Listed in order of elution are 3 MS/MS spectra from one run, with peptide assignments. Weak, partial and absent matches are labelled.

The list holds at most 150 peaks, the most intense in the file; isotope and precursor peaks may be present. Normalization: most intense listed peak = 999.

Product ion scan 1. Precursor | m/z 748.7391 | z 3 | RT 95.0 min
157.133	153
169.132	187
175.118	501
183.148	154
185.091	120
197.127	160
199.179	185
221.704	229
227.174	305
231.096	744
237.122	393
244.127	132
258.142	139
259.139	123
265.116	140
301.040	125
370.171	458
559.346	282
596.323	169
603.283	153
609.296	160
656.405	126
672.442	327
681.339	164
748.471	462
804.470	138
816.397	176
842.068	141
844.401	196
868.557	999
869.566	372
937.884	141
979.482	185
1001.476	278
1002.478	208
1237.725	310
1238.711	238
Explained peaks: 175.118 = y1 +R | 559.346 = y5 | 672.442 = y6 +I | 868.557 = y8 +PV | 1237.725 = y12 | 265.116 = b2 +TY | 603.283 = b6-H2O | 237.122 = a2 | 370.171 = int. PSGQ | 869.566 = y8 M+1
Proposed peptides:
1) TYIDGAALMAPSGQPVIGLTLR | probable, 90%
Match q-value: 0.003; From protein: Putative transcription regulator with HTH domain (NITMOv2_4357, A0A0K2GIE3); Stretches of unproven order: T1-Y2, I3-A10, P11-Q14, P15-V16, G18-L21

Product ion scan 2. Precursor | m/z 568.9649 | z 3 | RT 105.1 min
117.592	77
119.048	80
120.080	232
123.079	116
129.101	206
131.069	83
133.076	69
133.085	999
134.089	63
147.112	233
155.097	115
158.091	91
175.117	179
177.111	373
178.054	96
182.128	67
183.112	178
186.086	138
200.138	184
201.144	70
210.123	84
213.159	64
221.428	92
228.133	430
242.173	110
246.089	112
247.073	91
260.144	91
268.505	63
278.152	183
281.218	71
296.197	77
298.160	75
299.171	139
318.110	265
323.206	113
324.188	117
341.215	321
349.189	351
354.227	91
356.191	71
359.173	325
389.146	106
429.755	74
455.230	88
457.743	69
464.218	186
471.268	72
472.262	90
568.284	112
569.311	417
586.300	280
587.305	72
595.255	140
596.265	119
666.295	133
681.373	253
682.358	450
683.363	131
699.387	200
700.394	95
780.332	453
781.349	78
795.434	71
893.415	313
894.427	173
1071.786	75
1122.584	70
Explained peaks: 147.112 = y1 +K | 278.152 = y2 +M | 349.189 = y3 +A | 464.218 = y4 +D | 595.255 = y5 +M | 666.295 = y6 +A | 780.332 = y7 +N | 893.415 = y8 +L | 228.133 = b2 +QV | 341.215 = b3 +L | 472.262 = b4 +M | 586.300 = b5 +N | 699.387 = b6 +L | 129.101 = y1-H2O | 260.144 = y2-H2O | 131.069 = y2-NH3²⁺ | 210.123 = b2-H2O | 323.206 = b3-H2O | 324.188 = b3-NH3 | 455.230 = b4-NH3 | 681.373 = b6-H2O | 682.358 = b6-NH3 | 795.434 = b7-NH3 | 200.138 = a2 | 158.091 = int. NA-CO | 186.086 = int. NA | 213.159 = int. VL | 246.089 = int. MN | 247.073 = int. MD | 299.171 = int. LNA | 318.110 = int. AMD | 359.173 = int. LMN | 389.146 = int. AMDA | 587.305 = b5 M+1 | 683.363 = b6-NH3 M+1 | 700.394 = b6 M+1
Proposed peptides:
1) QVLMNLILNAMDAMK | confident, 99%
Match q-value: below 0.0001; From protein: histidine kinase (NITMOv2_1387, A0A0K2GAB1); Stretches of unproven order: Q1-V2

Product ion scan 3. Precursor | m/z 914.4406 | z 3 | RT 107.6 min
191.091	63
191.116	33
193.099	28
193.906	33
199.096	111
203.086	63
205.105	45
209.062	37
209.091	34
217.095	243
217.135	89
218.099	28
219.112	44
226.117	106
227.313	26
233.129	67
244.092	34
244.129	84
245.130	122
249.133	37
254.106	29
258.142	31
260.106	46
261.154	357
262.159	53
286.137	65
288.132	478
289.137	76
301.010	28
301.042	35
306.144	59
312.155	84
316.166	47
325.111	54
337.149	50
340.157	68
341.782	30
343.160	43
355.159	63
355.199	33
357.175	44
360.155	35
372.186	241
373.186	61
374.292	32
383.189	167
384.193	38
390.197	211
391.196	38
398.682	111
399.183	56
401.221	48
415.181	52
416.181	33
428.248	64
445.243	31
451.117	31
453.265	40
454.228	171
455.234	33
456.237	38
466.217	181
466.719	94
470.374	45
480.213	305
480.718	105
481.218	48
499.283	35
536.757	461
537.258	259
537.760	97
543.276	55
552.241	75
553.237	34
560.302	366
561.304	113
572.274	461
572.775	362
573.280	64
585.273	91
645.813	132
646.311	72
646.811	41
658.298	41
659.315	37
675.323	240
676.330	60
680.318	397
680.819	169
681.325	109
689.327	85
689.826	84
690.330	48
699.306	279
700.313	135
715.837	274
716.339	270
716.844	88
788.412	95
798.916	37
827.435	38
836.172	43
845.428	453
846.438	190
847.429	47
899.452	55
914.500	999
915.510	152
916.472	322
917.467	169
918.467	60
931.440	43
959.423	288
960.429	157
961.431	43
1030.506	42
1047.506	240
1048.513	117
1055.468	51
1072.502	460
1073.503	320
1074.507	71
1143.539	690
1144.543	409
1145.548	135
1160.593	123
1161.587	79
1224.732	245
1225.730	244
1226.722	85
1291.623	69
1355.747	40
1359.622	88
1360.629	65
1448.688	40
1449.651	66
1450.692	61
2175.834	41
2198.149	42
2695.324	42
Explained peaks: none made
Proposed peptides: no peptide assigned
Seems to contain ions of: FPDPGANPYLAFSAMLMAGLDGIENK, 3+, precursor 913.77. Ions: 245.130 = b2 | 261.154 = y2 | 360.155 = b3 | 390.197 = y3 | 560.302 = y5 | 699.306 = b7 | 788.412 = y7 | 916.472 = y9 | 959.423 = b9 | 1072.502 = b10 | 1143.539 = b11 | 1160.593 = y11 | 1448.688 = b14

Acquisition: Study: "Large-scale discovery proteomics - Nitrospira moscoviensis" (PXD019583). Taxonomy: Nitrospira moscoviensis. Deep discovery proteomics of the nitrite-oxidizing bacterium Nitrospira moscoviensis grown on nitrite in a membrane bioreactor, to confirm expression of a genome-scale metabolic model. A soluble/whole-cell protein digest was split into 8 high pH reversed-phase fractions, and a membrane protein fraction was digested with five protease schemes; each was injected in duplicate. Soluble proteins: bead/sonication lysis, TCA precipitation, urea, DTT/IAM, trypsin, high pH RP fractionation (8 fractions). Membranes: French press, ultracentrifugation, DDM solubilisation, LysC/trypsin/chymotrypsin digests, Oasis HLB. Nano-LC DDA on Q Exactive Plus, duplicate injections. Conditions of this sample: run type: fraction series; strain: M-1; genome: NZ_CP011801.1; material: cells; medium: NOB mineral salts medium with nitrite; setting: membrane bioreactor, steady state; extract: soluble protein fraction, high pH reversed-phase fractionated; fraction: high pH fraction 8. Enzyme: trypsin.